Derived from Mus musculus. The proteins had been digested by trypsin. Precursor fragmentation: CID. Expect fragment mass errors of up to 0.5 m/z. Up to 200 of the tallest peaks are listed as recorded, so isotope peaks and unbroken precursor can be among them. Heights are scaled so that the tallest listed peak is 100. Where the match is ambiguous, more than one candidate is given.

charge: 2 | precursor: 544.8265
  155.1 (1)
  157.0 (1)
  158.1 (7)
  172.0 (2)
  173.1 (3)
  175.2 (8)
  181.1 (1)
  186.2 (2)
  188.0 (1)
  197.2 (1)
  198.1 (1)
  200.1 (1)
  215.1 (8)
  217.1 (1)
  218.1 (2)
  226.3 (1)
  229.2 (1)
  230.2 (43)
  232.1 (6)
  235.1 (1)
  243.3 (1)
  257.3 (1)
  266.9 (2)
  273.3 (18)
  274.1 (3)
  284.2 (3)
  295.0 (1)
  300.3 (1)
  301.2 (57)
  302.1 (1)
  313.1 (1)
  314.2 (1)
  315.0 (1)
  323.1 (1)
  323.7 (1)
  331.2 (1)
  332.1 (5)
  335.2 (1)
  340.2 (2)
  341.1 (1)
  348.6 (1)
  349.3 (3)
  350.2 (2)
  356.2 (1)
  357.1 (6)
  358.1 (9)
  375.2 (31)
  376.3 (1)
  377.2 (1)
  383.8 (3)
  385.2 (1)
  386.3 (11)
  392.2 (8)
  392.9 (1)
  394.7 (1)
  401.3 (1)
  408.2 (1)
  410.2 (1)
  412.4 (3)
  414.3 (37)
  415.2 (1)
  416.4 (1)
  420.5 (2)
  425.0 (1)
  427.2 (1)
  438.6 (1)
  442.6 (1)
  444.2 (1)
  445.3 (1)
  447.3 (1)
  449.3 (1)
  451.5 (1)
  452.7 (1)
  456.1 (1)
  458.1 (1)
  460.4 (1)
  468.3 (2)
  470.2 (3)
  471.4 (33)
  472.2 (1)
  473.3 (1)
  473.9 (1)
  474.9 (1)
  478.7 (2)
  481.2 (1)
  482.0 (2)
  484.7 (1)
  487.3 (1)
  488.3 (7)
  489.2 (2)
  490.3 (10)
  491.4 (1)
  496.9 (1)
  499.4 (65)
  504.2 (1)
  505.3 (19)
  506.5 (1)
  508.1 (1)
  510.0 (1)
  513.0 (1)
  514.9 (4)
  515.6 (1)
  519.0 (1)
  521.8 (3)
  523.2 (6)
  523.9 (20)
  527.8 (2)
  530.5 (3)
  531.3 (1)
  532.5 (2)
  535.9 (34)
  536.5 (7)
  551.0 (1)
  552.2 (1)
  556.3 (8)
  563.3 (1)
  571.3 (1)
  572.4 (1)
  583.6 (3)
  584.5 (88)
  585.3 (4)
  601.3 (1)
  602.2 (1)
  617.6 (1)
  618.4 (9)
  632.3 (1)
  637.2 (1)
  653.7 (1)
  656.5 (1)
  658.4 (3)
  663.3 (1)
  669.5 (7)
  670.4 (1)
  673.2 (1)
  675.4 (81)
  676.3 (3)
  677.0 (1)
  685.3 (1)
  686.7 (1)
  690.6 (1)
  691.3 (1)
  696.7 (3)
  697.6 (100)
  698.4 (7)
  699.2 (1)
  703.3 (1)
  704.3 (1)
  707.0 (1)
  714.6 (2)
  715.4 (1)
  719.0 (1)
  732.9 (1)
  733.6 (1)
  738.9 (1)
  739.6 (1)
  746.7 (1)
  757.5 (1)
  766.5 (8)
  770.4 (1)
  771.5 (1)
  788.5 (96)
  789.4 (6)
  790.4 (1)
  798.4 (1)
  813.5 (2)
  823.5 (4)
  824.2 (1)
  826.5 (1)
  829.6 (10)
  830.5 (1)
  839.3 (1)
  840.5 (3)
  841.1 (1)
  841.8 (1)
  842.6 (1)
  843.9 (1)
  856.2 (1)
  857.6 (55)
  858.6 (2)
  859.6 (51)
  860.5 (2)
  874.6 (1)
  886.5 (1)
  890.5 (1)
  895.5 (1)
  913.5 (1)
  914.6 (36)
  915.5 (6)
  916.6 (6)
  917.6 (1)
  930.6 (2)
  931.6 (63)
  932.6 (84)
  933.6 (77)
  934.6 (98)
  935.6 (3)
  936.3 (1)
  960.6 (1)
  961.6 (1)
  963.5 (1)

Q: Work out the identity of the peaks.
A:
- 175.2: y1
- 232.1: y2
- 392.2: y3
- 505.3: y4
- 618.4: y5
- 675.4: y6
- 788.5: y7
- 301.2: b1
- 414.3: b2
- 471.4: b3
- 584.5: b4
- 697.6: b5
- 857.6: b6
- 914.6: b7
- 158.1: y1-NH3
- 215.1: y2-NH3
- 375.2: y3-NH3
- 488.3: y4-NH3
- 658.4: y6-NH3
- 273.3: a1
- 386.3: a2
- 669.5: a5
- 829.6: a6
- 535.9: parent-H2O++
- 376.3: y3-NH3 13C
- 415.2: b2 13C
- 472.2: b3 13C
- 489.2: y4-NH3 13C
- 506.5: y4 13C
- 585.3: b4 13C
- 676.3: y6 13C
- 698.4: b5 13C
- 789.4: y7 13C
- 858.6: b6 13C
- 915.5: b7 13C

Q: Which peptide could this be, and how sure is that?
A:
1) (tmt)-ALGLLC(cam)GR (99%)

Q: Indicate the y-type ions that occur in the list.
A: y1, y2, y3, y4, y5, y6 and y7.

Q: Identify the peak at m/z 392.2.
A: It is y3 at m/z 392.2: the last 3 residues (CGR), charge 1+.